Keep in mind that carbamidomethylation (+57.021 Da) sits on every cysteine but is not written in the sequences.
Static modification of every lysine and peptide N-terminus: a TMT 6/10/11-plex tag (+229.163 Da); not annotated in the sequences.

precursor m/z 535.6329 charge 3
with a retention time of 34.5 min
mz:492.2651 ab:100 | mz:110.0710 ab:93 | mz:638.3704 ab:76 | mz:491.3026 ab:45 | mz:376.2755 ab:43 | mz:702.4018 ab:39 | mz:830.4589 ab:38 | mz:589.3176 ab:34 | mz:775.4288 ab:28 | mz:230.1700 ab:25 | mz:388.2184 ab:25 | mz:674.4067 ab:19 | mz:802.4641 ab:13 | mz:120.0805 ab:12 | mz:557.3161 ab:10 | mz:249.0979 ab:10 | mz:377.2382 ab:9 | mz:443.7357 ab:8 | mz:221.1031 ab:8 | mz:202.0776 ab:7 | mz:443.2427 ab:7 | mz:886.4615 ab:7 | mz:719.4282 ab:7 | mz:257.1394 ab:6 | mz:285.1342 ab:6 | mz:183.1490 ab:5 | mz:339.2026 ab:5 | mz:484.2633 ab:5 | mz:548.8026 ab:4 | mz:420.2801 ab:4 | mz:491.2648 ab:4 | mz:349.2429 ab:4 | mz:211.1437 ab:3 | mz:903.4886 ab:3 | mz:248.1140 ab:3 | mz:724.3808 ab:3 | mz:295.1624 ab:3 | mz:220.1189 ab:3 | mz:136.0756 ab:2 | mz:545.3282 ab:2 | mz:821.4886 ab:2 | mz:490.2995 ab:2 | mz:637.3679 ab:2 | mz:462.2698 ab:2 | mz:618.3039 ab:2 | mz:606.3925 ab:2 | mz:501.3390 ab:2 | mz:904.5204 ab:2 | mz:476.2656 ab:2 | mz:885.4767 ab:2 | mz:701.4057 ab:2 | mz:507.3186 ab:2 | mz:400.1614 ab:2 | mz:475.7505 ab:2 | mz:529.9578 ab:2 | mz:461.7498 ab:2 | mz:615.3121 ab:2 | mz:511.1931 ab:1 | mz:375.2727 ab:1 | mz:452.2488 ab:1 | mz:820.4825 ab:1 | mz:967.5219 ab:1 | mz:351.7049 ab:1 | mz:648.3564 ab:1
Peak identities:
y1	376.2755
y2	491.3026
y3	638.3704
y4	775.4288
y4^2	388.2184
y5	903.4886
y5^2	452.2488
y7^2	557.3161
b1	377.2382
b2	492.2651
b3	589.3176
b4	702.4018
b5	830.4589
b6	967.5219
b6^2	484.2633
b8^2	615.3121
y5-H2O	885.4767
y5-NH3	886.4615
y5-H2O^2	443.2427
y5-NH3^2	443.7357
b6-NH3^2	475.7505
a1	349.2429
a4	674.4067
a5	802.4641
precursor-NH3^3	529.9578
int. PL-CO	183.1490
int. PL	211.1437
int. HF-CO	257.1394
int. HF	285.1342
int. PLQ	339.2026
int. HFD	400.1614
imm. H	110.0710
imm. F	120.0805
intact tag	230.1700
First choice: FDPLQHFDK
How sure: 0.99
Could also be: none in contention
PTMs: only the fixed ones
Elemental formula: C70[13C]8H115N15[15N]2O19
Mass error: +0.3 ppm
Matched intensity: 88%
Bond coverage: 8 of 8
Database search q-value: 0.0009
Peptide ends: one end was not made by the enzyme
Order not shown by the fragments: none

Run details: Biological source: Chryseobacterium sp. P567. Sample conditions: strain: WX1; material: cells; time: 24 h; medium: doxycycline degradation medium. The protease used was trypsin. Mass spectrometer: Orbitrap Exploris 480. Fragmentation method: HCD.